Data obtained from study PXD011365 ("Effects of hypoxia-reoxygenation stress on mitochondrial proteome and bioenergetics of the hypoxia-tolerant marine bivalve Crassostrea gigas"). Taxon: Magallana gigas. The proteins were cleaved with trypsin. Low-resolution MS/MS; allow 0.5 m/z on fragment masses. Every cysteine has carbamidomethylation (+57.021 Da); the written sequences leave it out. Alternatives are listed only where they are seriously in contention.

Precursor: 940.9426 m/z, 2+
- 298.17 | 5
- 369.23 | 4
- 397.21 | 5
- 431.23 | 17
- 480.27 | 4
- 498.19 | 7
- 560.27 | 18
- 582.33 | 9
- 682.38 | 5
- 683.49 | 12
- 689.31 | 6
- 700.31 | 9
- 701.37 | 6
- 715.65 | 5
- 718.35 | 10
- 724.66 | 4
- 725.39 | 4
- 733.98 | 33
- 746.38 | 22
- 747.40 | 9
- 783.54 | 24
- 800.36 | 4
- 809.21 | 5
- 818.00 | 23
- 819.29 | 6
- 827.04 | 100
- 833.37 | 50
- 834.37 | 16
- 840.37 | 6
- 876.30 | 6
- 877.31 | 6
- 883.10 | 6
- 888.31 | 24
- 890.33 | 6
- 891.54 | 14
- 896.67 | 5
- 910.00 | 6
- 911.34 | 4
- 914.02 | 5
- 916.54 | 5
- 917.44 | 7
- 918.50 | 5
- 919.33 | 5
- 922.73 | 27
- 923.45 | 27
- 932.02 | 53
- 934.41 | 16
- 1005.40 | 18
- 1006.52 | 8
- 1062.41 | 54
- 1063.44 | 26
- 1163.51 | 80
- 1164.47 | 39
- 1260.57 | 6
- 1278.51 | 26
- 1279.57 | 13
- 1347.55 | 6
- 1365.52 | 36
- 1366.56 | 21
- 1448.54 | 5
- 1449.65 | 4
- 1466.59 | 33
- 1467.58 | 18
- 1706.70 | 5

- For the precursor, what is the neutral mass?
  Take the m/z, subtract 1.00728, multiply what remains by 2, and you get 1879.871 Da.

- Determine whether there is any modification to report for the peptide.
  No, none.

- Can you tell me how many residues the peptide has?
  Residues: 19.

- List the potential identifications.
  VESVTSDTGATSGEEGKAR
Match probability: 0.99

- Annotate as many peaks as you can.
  827.04 [y(17)++], 1163.51 [y(12)+], 1062.41 [y(11)+], 932.02 [precursor-H2O++], 833.37 [y(8)+], 1164.47 [y(12)+ isotope], 1365.52 [y(14)+], 1466.59 [y(15)+], 733.98 [y(15)++], 1278.51 [y(13)+], 1063.44 [y(11)+ isotope], 783.54 [y(16)++], 818.00 [y(17)-H2O++], 746.38 [y(7)+], 1366.56 [y(14)+ isotope], 1005.40 [y(10)+], 560.27 [y(5)+], 1467.58 [y(15)+ isotope], 431.23 [y(4)+], 834.37 [y(8)+ isotope], 934.41 [y(9)+], 891.54 [y(18)++], 1279.57 [y(13)+ isotope], 683.49 [y(14)++], 718.35 [b(7)+], 582.33 [y(12)++], 700.31 [b(7)-H2O+], 747.40 [y(7)+ isotope], 1006.52 [y(10)+ isotope], 917.44 [y(9)-NH3+], 498.19 [b(5)-H2O+], 689.31 [y(6)+], 876.30 [b(9)+], 1260.57 [y(13)-H2O+], 1347.55 [y(14)-H2O+], 819.29 [b(8)+], 397.21 [b(4)-H2O+], 919.33 [a(10)+], 916.54 [y(9)-H2O+], 1706.70 [b(18)+], 1448.54 [y(15)-H2O+], 298.17 [b(3)-H2O+], 918.50 [y(9)-NH3+ isotope]